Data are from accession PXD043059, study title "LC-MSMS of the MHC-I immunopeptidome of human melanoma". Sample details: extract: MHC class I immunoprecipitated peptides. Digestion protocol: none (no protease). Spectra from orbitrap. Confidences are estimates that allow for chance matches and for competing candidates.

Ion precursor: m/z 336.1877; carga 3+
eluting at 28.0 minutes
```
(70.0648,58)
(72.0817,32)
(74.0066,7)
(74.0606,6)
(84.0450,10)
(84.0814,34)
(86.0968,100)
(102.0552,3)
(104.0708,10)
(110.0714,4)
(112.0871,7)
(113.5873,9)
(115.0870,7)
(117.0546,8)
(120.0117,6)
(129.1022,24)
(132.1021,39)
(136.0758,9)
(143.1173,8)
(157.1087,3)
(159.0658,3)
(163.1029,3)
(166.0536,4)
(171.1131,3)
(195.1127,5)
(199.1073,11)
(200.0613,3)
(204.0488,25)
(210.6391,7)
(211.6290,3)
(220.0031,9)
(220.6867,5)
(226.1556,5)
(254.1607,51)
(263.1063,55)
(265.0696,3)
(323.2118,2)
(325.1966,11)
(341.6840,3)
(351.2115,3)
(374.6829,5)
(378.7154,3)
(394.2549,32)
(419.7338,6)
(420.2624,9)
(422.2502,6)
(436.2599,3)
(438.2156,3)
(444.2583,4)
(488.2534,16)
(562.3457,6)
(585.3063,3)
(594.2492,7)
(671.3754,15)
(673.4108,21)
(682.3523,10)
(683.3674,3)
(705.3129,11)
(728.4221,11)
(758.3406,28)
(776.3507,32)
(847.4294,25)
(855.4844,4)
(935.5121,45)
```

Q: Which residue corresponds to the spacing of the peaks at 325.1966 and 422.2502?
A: Measured gap 97.0536 versus residue mass 97.0528: a match to proline (P).

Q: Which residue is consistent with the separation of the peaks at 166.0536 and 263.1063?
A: The gap is 97.0527, which matches proline (P), residue mass 97.0528.

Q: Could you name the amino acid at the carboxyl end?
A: It is methionine (M).

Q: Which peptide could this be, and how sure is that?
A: APRPPPKPM(ox)
ID confidence: 99%
Other candidates: n/a

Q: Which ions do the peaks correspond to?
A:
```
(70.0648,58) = imm. P
(72.0817,32) = ?
(74.0066,7) = ?
(74.0606,6) = ?
(84.0450,10) = ?
(84.0814,34) = imm. K-NH3
(86.0968,100) = ?
(102.0552,3) = y1-CH4SO
(104.0708,10) = ?
(110.0714,4) = ?
(112.0871,7) = imm. R-NH3
(113.5873,9) = ?
(115.0870,7) = ?
(117.0546,8) = ?
(120.0117,6) = ?
(129.1022,24) = ?
(132.1021,39) = ?
(136.0758,9) = ?
(143.1173,8) = ?
(157.1087,3) = ?
(159.0658,3) = ?
(163.1029,3) = b3^2+
(166.0536,4) = y1
(171.1131,3) = ?
(195.1127,5) = ?
(199.1073,11) = y2-CH4SO
(200.0613,3) = ?
(204.0488,25) = ?
(210.6391,7) = ?
(211.6290,3) = b4^2+
(220.0031,9) = ?
(220.6867,5) = ?
(226.1556,5) = ?
(254.1607,51) = ?
(263.1063,55) = y2
(265.0696,3) = ?
(323.2118,2) = ?
(325.1966,11) = b3
(341.6840,3) = y6^2+
(351.2115,3) = int PRP
(374.6829,5) = ?
(378.7154,3) = ?
(394.2549,32) = a4
(419.7338,6) = y7^2+
(420.2624,9) = int PPPK
(422.2502,6) = b4
(436.2599,3) = ?
(438.2156,3) = ?
(444.2583,4) = ?
(488.2534,16) = y4
(562.3457,6) = ?
(585.3063,3) = y5
(594.2492,7) = ?
(671.3754,15) = ?
(673.4108,21) = int PRPPPK
(682.3523,10) = y6
(683.3674,3) = ?
(705.3129,11) = ?
(728.4221,11) = ?
(758.3406,28) = ?
(776.3507,32) = ?
(847.4294,25) = ?
(855.4844,4) = ?
(935.5121,45) = y8
```

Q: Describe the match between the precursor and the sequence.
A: The calculated m/z is 336.1883, so the error is -1.7 ppm.